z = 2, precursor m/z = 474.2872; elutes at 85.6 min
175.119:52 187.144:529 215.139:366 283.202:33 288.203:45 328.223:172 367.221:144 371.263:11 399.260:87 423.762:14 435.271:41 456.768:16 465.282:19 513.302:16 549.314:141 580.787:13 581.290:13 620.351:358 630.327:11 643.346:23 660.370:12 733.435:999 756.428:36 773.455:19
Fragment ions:
175.119  y1
187.144  a2
215.139  b2
288.203  y2
328.223  b3
367.221  y6^2
371.263  a4
399.260  b4
423.762  y7^2
435.271  y3
465.282  p-H2O^2
513.302  b5
549.314  y4
620.351  y5
643.346  b6-NH3
660.370  b6
733.435  y6
756.428  b7-NH3
773.455  b7
Interpretation: TLLANFLR
Assignment confidence: confident
PTMs: none; Mass error: -0.2 ppm; Explained intensity: 97%; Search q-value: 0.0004

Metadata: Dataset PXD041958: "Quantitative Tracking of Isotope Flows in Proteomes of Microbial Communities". Chemoautotrophic acid mine drainage biofilms grown in laboratory bioreactors with (15NH4)2SO4 as nitrogen source; whole-cell protein extract digested and analysed by LC-MS/MS on an LTQ Orbitrap Velos with Orbitrap MS2. The sample: organism: acid mine drainage microbial community; material: biofilm; time: time point 0; setting: laboratory bioreactor, 40 °C, aerobic. The proteins underwent trypsin digestion. The spectra come from LTQ Orbitrap Velos, and fragmentation was by CID.